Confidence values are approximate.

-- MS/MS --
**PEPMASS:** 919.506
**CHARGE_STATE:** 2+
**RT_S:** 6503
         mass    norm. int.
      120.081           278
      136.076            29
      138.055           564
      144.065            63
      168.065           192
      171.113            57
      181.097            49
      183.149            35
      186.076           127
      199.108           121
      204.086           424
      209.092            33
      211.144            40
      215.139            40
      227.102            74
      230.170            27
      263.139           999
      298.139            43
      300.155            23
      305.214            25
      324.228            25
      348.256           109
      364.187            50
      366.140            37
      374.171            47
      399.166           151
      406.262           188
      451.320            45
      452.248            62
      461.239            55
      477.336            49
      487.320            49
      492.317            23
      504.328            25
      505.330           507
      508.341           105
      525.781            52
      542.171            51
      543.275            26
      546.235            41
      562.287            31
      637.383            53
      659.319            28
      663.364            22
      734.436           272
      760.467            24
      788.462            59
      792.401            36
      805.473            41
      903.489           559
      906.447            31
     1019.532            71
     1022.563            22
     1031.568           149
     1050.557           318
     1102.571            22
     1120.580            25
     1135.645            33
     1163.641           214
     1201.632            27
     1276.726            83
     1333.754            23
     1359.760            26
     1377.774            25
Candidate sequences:
1. (tmtpro)-TVPWDFLLTPTPF 99%
Modified residues: a TMTpro tag on the N-terminus; Formula: C85[13C]7H133N15[15N]2O22; Calculated monoisotopic mass: 1836.9987 Da; Matched intensity: 58%; Backbone bonds with an ion: 10 of 12; Taxon: Rattus norvegicus; Neutral mass: 1836.997 Da
Matched peaks: immonium F = 120.08 | int TP-CO = 171.11 | int TP-H2O = 181.10 | int TP = 199.11 | int LT = 215.14 | y2 = 263.14 | int TPT = 300.16 | whole tag = 305.21 | y3 = 364.19 | int PWD = 399.17 | b1 = 406.26 | y4 = 461.24 | a2 = 477.34 | b2-H2O = 487.32 | b2 = 505.33 | int PWDF = 546.24 | y5 = 562.29 | int PWDFL = 659.32 | a4 = 760.47 | b4 = 788.46 | b5 = 903.49 | a6 = 1022.56 | b6 = 1050.56 | a7 = 1135.65 | b7 = 1163.64 | b8 = 1276.73 | b9-H2O = 1359.76 | b9 = 1377.77

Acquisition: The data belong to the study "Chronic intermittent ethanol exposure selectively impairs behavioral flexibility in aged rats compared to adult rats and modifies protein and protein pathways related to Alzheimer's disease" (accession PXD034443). Biological source: Rattus norvegicus. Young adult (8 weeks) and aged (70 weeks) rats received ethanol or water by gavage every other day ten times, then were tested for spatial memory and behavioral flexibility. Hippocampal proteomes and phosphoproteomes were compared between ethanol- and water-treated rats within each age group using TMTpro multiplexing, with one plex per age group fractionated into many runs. Recorded for this sample: material: hippocampus; time: young adult (8 weeks old at start); tmt mix: ethanol gavage and water gavage rats; fraction: 18. The sample was digested using trypsin. Mass spectrometer used: Q Exactive HF.